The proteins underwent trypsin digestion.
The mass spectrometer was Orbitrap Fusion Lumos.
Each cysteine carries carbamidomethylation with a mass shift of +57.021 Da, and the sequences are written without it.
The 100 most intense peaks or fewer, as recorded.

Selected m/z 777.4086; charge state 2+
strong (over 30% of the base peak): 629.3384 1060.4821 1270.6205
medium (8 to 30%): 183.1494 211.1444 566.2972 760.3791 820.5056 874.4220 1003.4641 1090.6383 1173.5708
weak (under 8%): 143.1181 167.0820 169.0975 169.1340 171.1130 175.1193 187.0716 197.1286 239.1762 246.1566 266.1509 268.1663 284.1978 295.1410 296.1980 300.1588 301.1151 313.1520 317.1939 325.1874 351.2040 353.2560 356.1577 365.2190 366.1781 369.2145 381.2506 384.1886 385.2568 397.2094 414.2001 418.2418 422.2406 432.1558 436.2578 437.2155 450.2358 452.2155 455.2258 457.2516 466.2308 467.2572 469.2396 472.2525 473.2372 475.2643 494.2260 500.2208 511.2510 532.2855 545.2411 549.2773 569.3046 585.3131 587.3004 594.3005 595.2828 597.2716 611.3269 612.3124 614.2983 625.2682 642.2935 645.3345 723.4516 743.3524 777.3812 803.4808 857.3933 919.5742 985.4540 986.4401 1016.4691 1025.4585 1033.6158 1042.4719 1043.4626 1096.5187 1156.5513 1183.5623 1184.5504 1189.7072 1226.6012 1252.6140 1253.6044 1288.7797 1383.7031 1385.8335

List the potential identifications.
GLIPLGENMPGGTAAR
Estimated confidence: firm

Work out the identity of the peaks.
- a2, 143.1181
- b2, 171.1130
- y1, 175.1193
- int(IP-CO), 183.1494
- int(GE), 187.0716
- int(IP), 211.1444
- y2, 246.1566
- int(PLG), 268.1663
- b3, 284.1978
- int(LGE), 300.1588
- int(GEN), 301.1151
- int(PGGT), 313.1520
- y3, 317.1939
- a4, 353.2560
- b4, 381.2506
- int(PGGTA), 384.1886
- int(PLGE), 397.2094
- int(LGEN), 414.2001
- y4, 418.2418
- int(GENM), 432.1558
- int(PGGTAA), 455.2258
- y5-H2O, 457.2516
- y5, 475.2643
- int(PLGEN), 511.2510
- y6, 532.2855
- y7-H2O, 611.3269
- y7-NH3, 612.3124
- y7, 629.3384
- int(PLGENM), 642.2935
- y8-NH3, 743.3524
- y8, 760.3791
- y9-NH3, 857.3933
- y9, 874.4220
- y10-H2O, 985.4540
- y10-NH3, 986.4401
- y10, 1003.4641
- y11-H2O, 1042.4719
- y11-NH3, 1043.4626
- y11, 1060.4821
- y12-NH3, 1156.5513
- y12, 1173.5708
- y13-H2O, 1252.6140
- y13, 1270.6205
- y14, 1383.7031

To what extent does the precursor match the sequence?
Expected m/z 777.4089; deviation -0.3 ppm.

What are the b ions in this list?
b2, b3 and b4.

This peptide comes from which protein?
Cytosol aminopeptidase (g.22071, A0A1B6F9Z0, Cuerna arida), residues 350 to 365; it is shared, with other genes numbering 2.